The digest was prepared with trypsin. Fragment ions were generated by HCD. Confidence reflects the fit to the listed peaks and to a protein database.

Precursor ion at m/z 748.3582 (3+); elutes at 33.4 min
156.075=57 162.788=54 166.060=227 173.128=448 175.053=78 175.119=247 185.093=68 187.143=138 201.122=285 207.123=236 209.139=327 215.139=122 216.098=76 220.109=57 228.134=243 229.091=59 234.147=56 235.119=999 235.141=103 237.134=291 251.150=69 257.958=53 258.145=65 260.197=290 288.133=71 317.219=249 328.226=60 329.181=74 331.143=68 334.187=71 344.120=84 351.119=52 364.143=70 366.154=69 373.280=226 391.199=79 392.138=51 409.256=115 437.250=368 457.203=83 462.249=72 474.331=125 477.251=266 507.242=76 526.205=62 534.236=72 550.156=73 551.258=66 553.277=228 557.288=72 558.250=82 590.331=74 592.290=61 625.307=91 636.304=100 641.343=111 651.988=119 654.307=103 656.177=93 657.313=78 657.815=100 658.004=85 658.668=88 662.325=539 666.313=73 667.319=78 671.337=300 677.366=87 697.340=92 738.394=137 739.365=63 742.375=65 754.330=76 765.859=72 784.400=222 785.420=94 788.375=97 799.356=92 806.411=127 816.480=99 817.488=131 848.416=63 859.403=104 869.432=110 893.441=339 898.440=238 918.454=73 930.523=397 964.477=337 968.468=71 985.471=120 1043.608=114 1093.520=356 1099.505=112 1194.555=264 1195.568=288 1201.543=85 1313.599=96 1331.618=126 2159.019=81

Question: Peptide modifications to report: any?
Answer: Yes. To be listed: carbamylation on the N-terminus and carbamidomethylation on C16.

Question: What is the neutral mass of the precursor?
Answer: 2242.053 Da, which is the difference m/z − 1.00728 multiplied by 3.

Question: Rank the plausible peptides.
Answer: (+43.01)-MPHVQYIHTEASESLC(+57.02)GLK 99%

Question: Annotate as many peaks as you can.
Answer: y2 = 260.197, y3 = 317.219, y4 = 477.251, y5 = 590.331, y6 = 677.366, y7 = 806.411, y8 = 893.441, y9 = 964.477, y10 = 1093.520, y11 = 1194.555, y12 = 1331.618, y12++ = 666.313, b1 = 175.053, b5 = 636.304, b6 = 799.356, y12-H2O = 1313.599, y12-H2O++ = 657.313, y12-NH3++ = 657.815, y15-H2O++ = 859.403, internal-LC(+57.02)G = 331.143, internal-PHV = 334.187, internal-VQY = 391.199, internal-PHVQ = 462.249, internal-PHVQY = 625.307, internal-PHVQYI = 738.394, y11 iso1 = 1195.568

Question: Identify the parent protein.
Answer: Metalloproteinase inhibitor 3 (TIMP3, P35625), residues 76 to 94.

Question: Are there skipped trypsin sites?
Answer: No, none.